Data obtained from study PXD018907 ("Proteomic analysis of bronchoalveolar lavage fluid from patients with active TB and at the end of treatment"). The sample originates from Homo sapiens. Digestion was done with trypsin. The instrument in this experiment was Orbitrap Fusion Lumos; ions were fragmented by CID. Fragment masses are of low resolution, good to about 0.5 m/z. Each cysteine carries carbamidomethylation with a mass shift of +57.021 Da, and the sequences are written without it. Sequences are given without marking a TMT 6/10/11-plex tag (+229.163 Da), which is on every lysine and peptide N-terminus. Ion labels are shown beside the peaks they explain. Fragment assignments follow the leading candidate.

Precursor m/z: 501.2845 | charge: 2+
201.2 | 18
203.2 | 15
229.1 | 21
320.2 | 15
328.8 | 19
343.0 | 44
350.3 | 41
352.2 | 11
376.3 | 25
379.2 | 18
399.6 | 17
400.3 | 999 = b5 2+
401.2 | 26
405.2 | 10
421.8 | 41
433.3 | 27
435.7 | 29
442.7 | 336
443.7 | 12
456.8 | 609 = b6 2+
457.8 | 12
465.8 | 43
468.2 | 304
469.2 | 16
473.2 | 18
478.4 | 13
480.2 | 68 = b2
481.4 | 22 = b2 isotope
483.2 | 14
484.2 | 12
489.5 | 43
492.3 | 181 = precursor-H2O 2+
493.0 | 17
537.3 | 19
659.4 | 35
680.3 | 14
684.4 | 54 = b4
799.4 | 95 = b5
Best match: IHGFDLA
Match confidence: 98%
Runners-up: nothing close
Modifications: only the fixed ones
Theoretical neutral mass: 1000.5545 Da
Error: -0.0 ppm
Intensity explained: 61%
Cleavages seen: 4 of 6
Organism: Homo sapiens
Specificity: one end was not made by the enzyme
Order not shown by the fragments: I1-H2, G3-F4